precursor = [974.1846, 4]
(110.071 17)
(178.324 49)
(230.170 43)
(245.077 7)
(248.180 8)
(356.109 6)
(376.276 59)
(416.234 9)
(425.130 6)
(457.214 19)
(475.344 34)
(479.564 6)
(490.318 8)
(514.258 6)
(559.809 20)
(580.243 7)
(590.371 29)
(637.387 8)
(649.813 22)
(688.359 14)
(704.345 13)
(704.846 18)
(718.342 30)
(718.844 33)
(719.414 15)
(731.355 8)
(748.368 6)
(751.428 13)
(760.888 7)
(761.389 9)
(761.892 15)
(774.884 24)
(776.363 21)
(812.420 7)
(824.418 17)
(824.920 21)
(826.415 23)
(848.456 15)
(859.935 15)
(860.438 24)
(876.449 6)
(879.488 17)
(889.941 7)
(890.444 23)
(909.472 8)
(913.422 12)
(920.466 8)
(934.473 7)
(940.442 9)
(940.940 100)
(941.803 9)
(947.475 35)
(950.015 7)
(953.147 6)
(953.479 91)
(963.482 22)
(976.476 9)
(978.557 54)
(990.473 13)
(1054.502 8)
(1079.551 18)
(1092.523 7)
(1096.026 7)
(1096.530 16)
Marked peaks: 110.071: immonium H, 230.170: tag ion, 376.276: y1+, 457.214: b7++, 475.344: y2+, 580.243: b4+, 590.371: y3+, 649.813: b11++, 718.342: b12++, 718.844: b12++ isotope, 719.414: y4+, 748.368: a6+, 774.884: b13++, 776.363: b6+, 824.418: b14++, 824.920: b14++ isotope, 848.456: y5+, 859.935: b15++, 860.438: b15++ isotope, 909.472: b16++, 913.422: b7+, 963.482: y6+, 1092.523: y7+, 1096.026: b19++, 1096.530: b19++ isotope
Ranking:
#1 [+229.1629]-C[+45.9877]GSGPVHISGQHLVAVEEDAES[+79.9663]EDEDEEDVK[+229.1629] (prob. 0.99)
Mods: a TMT 6/10/11-plex tag on the N-terminus, methylthio (MMTS) blocking on C1, phosphorylation on S22 and a TMT 6/10/11-plex tag on K31; Theoretical neutral mass: 3892.7062 Da; Error: +0.8 ppm; Matched intensity: 43%; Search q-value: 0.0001; Protein: Nucleophosmin (Npm1, Q61937); Residues: 104-134; Protein's organism: Mus musculus

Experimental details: The sample material stems from Mus musculus. Conditions of this sample: strain: C57BL/6J; material: quadriceps muscle; extract: TiO2 phosphopeptide enrichment (acetyl-lysine flow-through); sex: male; mixed groups: young, aged, aged + Corylin, pooled reference. Enzymatic digestion was performed using trypsin. The peptides were measured on Orbitrap Fusion Lumos.